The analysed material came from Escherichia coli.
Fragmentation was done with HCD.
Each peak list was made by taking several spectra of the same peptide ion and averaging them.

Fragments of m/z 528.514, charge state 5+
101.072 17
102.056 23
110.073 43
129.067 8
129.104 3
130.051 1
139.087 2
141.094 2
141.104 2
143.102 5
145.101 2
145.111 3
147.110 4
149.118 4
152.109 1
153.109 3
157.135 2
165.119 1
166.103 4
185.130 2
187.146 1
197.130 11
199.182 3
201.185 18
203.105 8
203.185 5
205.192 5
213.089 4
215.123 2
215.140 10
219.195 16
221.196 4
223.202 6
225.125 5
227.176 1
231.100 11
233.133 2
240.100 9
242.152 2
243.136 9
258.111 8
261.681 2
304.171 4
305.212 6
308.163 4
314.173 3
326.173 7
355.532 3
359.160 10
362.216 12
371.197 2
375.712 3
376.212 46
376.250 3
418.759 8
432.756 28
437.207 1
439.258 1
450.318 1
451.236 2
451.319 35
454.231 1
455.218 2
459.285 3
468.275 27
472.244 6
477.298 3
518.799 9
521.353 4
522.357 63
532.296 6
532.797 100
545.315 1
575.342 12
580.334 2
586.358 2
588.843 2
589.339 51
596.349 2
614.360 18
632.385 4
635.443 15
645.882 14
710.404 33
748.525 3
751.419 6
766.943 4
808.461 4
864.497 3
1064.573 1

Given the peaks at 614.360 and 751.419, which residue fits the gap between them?
Delta = 137.059; match: histidine (H) (residue mass 137.059).

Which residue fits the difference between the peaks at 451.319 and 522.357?
Difference 71.038, in line with alanine (A) (residue mass 71.037).

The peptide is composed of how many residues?
The peptide has 18 residues.

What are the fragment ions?
451.319 [y1 +K(itraq8)]; 522.357 [y2 +A]; 261.681 [y2^2]; 635.443 [y3 +I]; 748.525 [y4 +L]; 376.250 [b1 +(itraq8)-A]; 477.298 [b2 +T]; 614.360 [b3 +H]; 751.419 [b4 +H]; 376.212 [b4^2]; 864.497 [b5 +I]; 432.756 [b5^2]; 468.275 [b6^2 +A]; 1064.573 [b7 +E]; 532.797 [b7^2]; 355.532 [b7^3]; 589.339 [b8^2 +I]; 645.882 [b9^2 +I]; 710.404 [b10^2 +E]; 766.943 [b11^2 +L]; 545.315 [b12^3 +T]; 459.285 [b2-H2O]; 596.349 [b3-H2O]; 580.334 [b8-H2O^2]; 808.461 [b12-H2O^2]; 586.358 [a3]; 157.135 [internal IA-CO]; 185.130 [internal IA]; 187.146 [internal LT-CO]; 197.130 [internal LT-H2O]; 199.182 [internal II-CO]; 203.105 [internal TE-CO]; 213.089 [internal TE-H2O]; 215.140 [internal LT]; 225.125 [internal EI-H2O]; 227.176 [internal II]; 231.100 [internal TE]; 240.100 [internal EQ-H2O]; 242.152 [internal QL]; 243.136 [internal EI]; 258.111 [internal EQ]; 314.173 [internal IAE]; 359.160 [internal TEQ]; 371.197 [internal EQL]; 451.236 [internal HIAE]; 472.244 [internal LTEQ]; 101.072 [imm(Q)]; 102.056 [imm(E)]; 110.073 [imm(H)]; 305.212 [intact tag]

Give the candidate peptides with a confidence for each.
(itraq8)-ATHHIAEIIELTEQLIAK(itraq8)
Conf.: very strong, 99%

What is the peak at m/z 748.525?
The annotation at m/z 748.525 is y4, which stands for the last 4 residues (LIAK), charge 1+.

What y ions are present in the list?
y1, y2, y3 and y4.

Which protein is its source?
Cysteine--tRNA ligase (cysS, P21888), residues 114 to 131.